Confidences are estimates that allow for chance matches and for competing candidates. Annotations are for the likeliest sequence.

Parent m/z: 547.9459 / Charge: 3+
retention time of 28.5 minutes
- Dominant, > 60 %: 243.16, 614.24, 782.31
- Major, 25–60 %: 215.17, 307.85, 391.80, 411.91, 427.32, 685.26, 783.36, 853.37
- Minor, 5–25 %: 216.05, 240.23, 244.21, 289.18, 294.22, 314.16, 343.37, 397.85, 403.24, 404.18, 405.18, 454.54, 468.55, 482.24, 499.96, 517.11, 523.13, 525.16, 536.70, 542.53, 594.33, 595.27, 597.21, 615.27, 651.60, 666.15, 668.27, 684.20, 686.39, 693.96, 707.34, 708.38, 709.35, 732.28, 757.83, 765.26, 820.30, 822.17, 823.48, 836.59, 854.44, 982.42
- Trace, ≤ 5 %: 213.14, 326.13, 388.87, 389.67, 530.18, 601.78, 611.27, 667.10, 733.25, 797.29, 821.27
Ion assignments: 294.22 [y2]; 343.37 [b7(2+)]; 404.18 [y3-18]; 411.91 [b8(2+)]; 468.55 [b9(2+)]; 523.13 [y4]; 594.33 [y5]; 595.27 [y5 isotope]; 651.60 [y12(2+)]; 685.26 [b7]; 686.39 [b7 isotope]; 707.34 [y6]; 757.83 [y14(2+)]
Candidate: KPDDDGGHLIATQFK
Estimated confidence: secure, 99%
Other candidates: -
Modified residues: none
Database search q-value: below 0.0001
From protein: Toxin YeeF (yeeF, O31506)
Measured neutral mass: 1640.816 Da
Order not shown by the fragments: P2-D3, D4-G7, T12-Q13, F14-K15

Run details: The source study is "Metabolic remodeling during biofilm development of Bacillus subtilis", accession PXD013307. Origin (species): Bacillus subtilis subsp. subtilis NCIB 3610 = ATCC 6051 = DSM 10. The protease used was trypsin. Fragmentation technique: HCD. Low-resolution MS/MS; allow 0.5 m/z on fragment masses.